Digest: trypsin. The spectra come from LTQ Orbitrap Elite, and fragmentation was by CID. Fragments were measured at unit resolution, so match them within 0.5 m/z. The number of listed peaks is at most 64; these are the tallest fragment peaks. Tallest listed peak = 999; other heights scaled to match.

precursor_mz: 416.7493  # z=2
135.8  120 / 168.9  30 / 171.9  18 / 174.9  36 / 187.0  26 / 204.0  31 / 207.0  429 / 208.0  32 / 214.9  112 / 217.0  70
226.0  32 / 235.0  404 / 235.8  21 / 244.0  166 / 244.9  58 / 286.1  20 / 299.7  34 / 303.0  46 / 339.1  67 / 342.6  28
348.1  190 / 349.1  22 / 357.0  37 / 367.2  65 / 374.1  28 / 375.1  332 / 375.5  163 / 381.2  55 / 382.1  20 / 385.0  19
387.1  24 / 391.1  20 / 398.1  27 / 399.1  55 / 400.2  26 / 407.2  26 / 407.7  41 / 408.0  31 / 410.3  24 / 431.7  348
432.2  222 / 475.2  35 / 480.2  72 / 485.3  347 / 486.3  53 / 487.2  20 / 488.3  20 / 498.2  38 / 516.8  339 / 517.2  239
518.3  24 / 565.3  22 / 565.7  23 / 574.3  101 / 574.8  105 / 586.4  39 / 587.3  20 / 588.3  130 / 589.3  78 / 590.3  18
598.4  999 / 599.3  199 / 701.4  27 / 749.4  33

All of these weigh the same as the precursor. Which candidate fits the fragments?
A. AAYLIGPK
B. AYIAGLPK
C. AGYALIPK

Answer: B, AYIAGLPK.

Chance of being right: 99%
What each peak is:
  244.0 y(2)
  485.3 y(5)
  598.4 y(6)
  235.0 b(2)
  348.1 b(3)
  589.3 b(6)
  217.0 b(2)-18
  207.0 a(2)
  486.3 y(5) M+1
  590.3 b(6) M+1
  599.3 y(6) M+1